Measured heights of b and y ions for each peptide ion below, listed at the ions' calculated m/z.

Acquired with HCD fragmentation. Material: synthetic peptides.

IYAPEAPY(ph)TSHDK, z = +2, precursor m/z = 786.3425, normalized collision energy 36
147.113 5 y1
262.140 5 y2
277.155 57 b2
348.192 4 b3
399.199 11 y3
464.184 33 y7++
486.231 12 y4
499.703 9 y8++
587.278 16 y5
612.750 20 y10++
830.308 5 y6
927.361 100 y7
998.398 56 y8
1127.441 4 y9
1224.493 26 y10
1295.530 5 y11

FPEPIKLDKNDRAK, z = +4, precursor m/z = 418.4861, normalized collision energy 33
147.113 8 y1
187.629 1 y3++
218.150 2 y2
245.128 5 b2
302.164 2 y5++
320.514 2 y8+++
366.212 14 y6++
374.171 3 b3
374.251 10 y3
423.725 10 y7++
433.258 25 y11+++
480.267 23 y8++
489.278 7 y4
508.623 16 y13+++
544.315 38 y9++
600.857 14 y10++
603.321 21 y5
649.383 100 y11++
713.904 8 y12++
731.416 14 y6
846.443 15 y7
959.527 15 y8
1087.622 8 y9
1200.706 1 y10

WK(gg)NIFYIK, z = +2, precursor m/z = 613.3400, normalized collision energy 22
147.113 35 y1
260.197 19 y2
423.260 21 y3
429.224 30 b2
520.300 7 y7++
540.287 4 b7++
543.267 10 b3
570.329 26 y4
656.351 9 b4
683.413 11 y5
797.456 100 y6
803.420 15 b5
966.483 34 b6
1039.594 18 y7
1079.567 48 b7

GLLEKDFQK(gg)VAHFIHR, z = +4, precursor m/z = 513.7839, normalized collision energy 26
171.113 8 b2
175.119 3 y1
284.197 2 b3
425.262 2 y3
440.251 3 y7++
466.258 5 y10+++
547.299 13 y12+++
561.320 7 y8++
572.330 2 y4
590.313 23 y13+++
625.349 3 y9++
628.008 100 y14+++
656.361 4 b6
756.397 6 y11++
820.444 4 y12++

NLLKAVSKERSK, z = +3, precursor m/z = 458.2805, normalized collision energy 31
147.113 14 y1
228.134 16 b2
234.145 2 y2
324.195 4 y5++
341.218 6 b3
367.711 8 y6++
390.246 3 y3
417.246 3 y7++
452.764 25 y8++
516.812 38 y9++
519.289 13 y4
540.350 3 b5
570.348 2 b10++
573.354 100 y10++
613.864 3 b11++
629.896 20 y11++
639.419 1 b6
647.383 5 y5
734.416 14 y6
833.484 9 y7
904.521 13 y8

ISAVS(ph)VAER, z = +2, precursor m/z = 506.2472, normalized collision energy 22
175.119 22 y1
201.123 74 b2
272.160 16 b3
304.162 10 y2
370.671 9 y6++
371.229 19 b4
375.199 34 y3
406.189 53 y7++
449.705 40 y8++
474.267 27 y4
641.265 71 y5
740.334 33 y6
811.371 86 y7
898.403 100 y8

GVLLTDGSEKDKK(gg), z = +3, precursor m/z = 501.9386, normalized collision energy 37
157.097 34 b2
261.156 39 y1
270.181 22 b3
389.251 29 y2
424.727 24 y6++
453.238 62 y7++
504.278 38 y3
510.751 41 y8++
561.275 100 y9++
617.817 39 y10++
632.373 32 y4
674.359 16 y11++
743.393 7 b8
761.415 17 y5
848.447 22 y6
905.469 48 y7
1020.496 38 y8
1121.543 40 y9

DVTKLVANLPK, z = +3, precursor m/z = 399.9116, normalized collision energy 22
147.113 2 y1
215.103 15 b2
244.166 17 y2
271.668 3 y5++
357.250 5 y3
441.792 6 y8++
444.245 3 b4
471.293 12 y4
492.316 100 y9++
541.850 3 y10++
542.330 27 y5
557.329 11 b5
641.398 14 y6
656.398 5 b6
754.482 26 y7
841.478 1 b8

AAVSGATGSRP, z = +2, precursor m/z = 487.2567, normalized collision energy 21
116.071 9 y1
143.081 14 b2
242.150 32 b3
272.172 3 y2
329.182 17 b4
359.204 3 y3
366.685 4 y8++
386.203 7 b5
416.225 57 y4
429.725 13 b10++
451.738 4 y10++
457.241 8 b6
517.273 27 y5
558.288 7 b7
588.310 15 y6
645.331 42 y7
732.363 100 y8
831.432 17 y9
858.443 13 b10